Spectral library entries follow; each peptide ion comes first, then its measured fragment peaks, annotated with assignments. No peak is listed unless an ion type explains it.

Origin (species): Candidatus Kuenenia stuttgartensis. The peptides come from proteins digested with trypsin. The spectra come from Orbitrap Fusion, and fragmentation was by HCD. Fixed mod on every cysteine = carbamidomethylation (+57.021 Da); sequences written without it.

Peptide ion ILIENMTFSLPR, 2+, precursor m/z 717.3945
[
#1 120.081;9 [imm F]
#2 199.182;83 [a2]
#3 215.140;25 [int(IE-CO)]
#4 227.177;100 [b2]
#5 243.135;17 [int(IE)]
#6 255.147;9 [y2-NH3]
#7 272.173;32 [y2]
#8 340.261;9 [b3]
#9 357.179;17 [int(IEN)]
#10 385.258;10 [y3]
#11 472.290;22 [y4]
#12 619.359;28 [y5]
#13 720.408;67 [y6]
#14 851.448;30 [y7]
#15 965.492;70 [y8]
#16 1076.524;9 [y9-H2O]
#17 1077.519;12 [y9-H2O isotope]
#18 1094.535;91 [y9]
#19 1207.620;71 [y10]
#20 1320.706;9 [y11]
]
Certainty: very strong

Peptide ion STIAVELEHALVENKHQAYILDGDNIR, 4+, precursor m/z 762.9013
[
#1 161.093;42 [a2]
#2 185.130;23 [int(IA)]
#3 189.088;55 [b2]
#4 215.140;21 [int(TI)]
#5 229.119;18 [int(VE)]
#6 243.135;33 [int(EL)]
#7 244.094;21 [int(EN)]
#8 284.162;83 [b3-H2O]
#9 302.173;25 [b3]
#10 373.210;33 [b4]
#11 402.248;26 [y3]
#12 574.298;74 [y5]
#13 689.325;64 [y6]
#14 707.861;38 [y12++]
#15 736.054;20 [y19+++]
#16 802.410;88 [y7]
#17 859.778;28 [y22+++]
#18 892.801;49 [y23+++]
#19 915.494;41 [y8]
#20 916.480;100 [y24+++]
#21 942.986;19 [y16++]
#22 954.175;42 [y25+++]
#23 999.531;21 [y17++]
#24 1000.030;33 [y17++ isotope]
#25 1035.048;37 [y18++]
#26 1051.546;21 [b10]
#27 1078.558;46 [y9]
#28 1103.577;27 [y19++]
#29 1104.078;46 [y19++ isotope]
#30 1149.596;54 [y10]
#31 1164.633;27 [b11]
#32 1168.097;16 [y20++]
#33 1277.655;27 [y11]
]
Certainty: very strong

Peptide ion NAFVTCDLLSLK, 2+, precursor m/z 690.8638
[
#1 120.082;58 [imm F]
#2 129.103;7 [y1-H2O]
#3 130.087;3 [y1-NH3]
#4 147.114;7 [y1]
#5 158.093;42 [a2]
#6 186.088;33 [b2]
#7 191.119;3 [int(AF-CO)]
#8 201.125;3 [int(VT)]
#9 219.114;4 [int(AF)]
#10 219.150;16 [int(FV-CO)]
#11 247.145;6 [int(FV)]
#12 260.198;4 [y2]
#13 305.162;5 [a3]
#14 315.147;7 [b3-H2O]
#15 316.131;11 [b3-NH3]
#16 318.183;3 [int(AFV)]
#17 333.157;69 [b3]
#18 347.231;21 [y3]
#19 377.115;8 [int(TCD)]
#20 389.151;4 [int(CDL)]
#21 432.226;5 [b4]
#22 442.305;4 [y4-H2O]
#23 460.315;12 [y4]
#24 475.257;5 [y8++]
#25 476.184;3 [int(VTCD)]
#26 490.199;7 [int(TCDL)]
#27 573.400;12 [y5]
#28 589.322;4 [y10-H2O++]
#29 688.428;9 [y6]
#30 848.459;24 [y7]
#31 931.498;4 [y8-H2O]
#32 949.507;100 [y8]
#33 1030.565;3 [y9-H2O]
#34 1048.576;63 [y9]
#35 1195.645;37 [y10]
]
Certainty: very strong